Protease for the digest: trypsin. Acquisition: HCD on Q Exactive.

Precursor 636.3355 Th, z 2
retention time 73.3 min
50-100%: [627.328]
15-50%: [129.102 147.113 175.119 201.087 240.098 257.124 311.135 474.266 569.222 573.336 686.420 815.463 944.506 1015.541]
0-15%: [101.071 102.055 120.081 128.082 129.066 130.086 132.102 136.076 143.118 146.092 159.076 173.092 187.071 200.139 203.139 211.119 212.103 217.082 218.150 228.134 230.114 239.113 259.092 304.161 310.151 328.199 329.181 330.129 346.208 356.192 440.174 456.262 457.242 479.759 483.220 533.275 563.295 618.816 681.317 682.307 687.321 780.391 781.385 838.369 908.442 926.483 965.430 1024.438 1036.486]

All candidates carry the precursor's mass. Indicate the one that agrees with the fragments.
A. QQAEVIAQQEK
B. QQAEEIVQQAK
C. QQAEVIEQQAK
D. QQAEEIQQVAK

Answer: B, QQAEEIVQQAK. Matched b and y ions per candidate: 5 for A, 10 for B, 8 for C and 8 for D.

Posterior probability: 0.99
Explained peaks: 627.328 -> precursor-H2O^2+ | 240.098 -> b2-NH3 | 573.336 -> y5 | 311.135 -> b3-NH3 | 1015.541 -> y9 | 815.463 -> y7 | 686.420 -> y6 | 201.087 -> int(AE) | 129.102 -> y1-H2O | 474.266 -> y4 | 257.124 -> b2 | 944.506 -> y8 | 569.222 -> b5-NH3 | 147.113 -> y1 | 101.071 -> a1 | 239.113 -> b2-H2O | 218.150 -> y2 | 440.174 -> b4-NH3 | 346.208 -> y3 | 330.129 -> int(AEE) | 457.242 -> y4-NH3 | 681.317 -> b6-H2O | 259.092 -> int(EE) | 780.391 -> b7-H2O | 228.134 -> int(VQ) | 329.181 -> y3-NH3 | 130.086 -> y1-NH3 | 310.151 -> b3-H2O | 328.199 -> y3-H2O | 200.139 -> y2-H2O | 682.307 -> b6-NH3 | 173.092 -> int(AE-CO) | 908.442 -> b8-H2O | 102.055 -> imm E | 356.192 -> int(VQQ) | 563.295 -> y10-H2O^2+